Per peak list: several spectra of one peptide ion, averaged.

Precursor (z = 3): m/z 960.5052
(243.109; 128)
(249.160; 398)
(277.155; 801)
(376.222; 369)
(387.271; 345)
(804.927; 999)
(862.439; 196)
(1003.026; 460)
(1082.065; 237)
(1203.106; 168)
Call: IYVVNQGTPLAN[Deamidated]GTPEQIRNNPDVIR
How sure: very likely, 90%
Also possible: none close
PTMs: deamidation on N12; Calculated mass: 2878.4937 Da; Protein match: High-affinity branched-chain amino acid transport ATP-binding protein LivG (livG, P0A9S7); Taxon: Escherichia coli
Ion assignments:
(243.109; 128) [int(NQ)]
(249.160; 398) [a2]
(277.155; 801) [b2]
(376.222; 369) [b3]
(387.271; 345) [y3]
(804.927; 999) [y14++]
(862.439; 196) [y15++]
(1003.026; 460) [y18++]
(1082.065; 237) [y20++]
(1203.106; 168) [y22++]

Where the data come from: The sample was sourced from Escherichia coli. Fragmentation used: HCD.